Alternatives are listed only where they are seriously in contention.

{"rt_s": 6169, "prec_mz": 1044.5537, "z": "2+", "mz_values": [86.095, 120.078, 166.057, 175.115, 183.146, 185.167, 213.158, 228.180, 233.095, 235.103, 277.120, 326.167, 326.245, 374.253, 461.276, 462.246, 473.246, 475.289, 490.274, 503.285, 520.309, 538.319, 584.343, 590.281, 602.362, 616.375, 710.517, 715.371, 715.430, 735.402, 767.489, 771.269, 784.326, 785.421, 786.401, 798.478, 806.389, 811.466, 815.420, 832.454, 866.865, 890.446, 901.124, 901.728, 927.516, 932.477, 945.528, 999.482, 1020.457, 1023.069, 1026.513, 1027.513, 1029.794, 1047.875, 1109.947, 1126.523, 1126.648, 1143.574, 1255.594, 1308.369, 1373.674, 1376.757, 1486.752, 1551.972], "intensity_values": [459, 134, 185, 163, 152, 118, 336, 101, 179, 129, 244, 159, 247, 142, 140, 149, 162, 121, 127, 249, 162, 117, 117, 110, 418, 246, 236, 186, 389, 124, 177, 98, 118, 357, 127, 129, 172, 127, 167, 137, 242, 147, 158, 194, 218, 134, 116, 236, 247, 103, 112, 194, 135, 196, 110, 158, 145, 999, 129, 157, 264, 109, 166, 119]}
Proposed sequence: VLIFEITEPNFPVDEAVR
Assignment confidence: fairly confident
Calculated mass: 2087.0939 Da | Precursor error: -0.5 ppm | Explained intensity: 41% | Cleavages seen: 7 of 17 | Precursor neutral mass: 2087.093 Da | Residues the ladder does not order: V1-L2, F4-E5, T7-E8, P9-N10, P12-R18
Fragment annotation:
y7	785.421
y8	932.477
y10	1143.574
y12	1373.674
y13	1486.752
b2	213.158
b3	326.245
b5	602.362
b6	715.430
b8	945.528
y11-NH3	1255.594
b5-H2O	584.343
b7-H2O	798.478
b8-H2O	927.516
a2	185.167
int. LIFE	503.285
Imm-L/I	86.095
Imm-F	120.078

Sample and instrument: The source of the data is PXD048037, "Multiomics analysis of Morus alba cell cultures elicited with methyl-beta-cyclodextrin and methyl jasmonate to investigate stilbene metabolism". The sample was prepared from Morus alba. Sample details: material: suspension culture cells; extract: total protein, phenol extraction, tryptic digest. Digestion protease: trypsin. Mass spectrometer 6550 iFunnel Q-TOF LC/MS, fragmentation CID.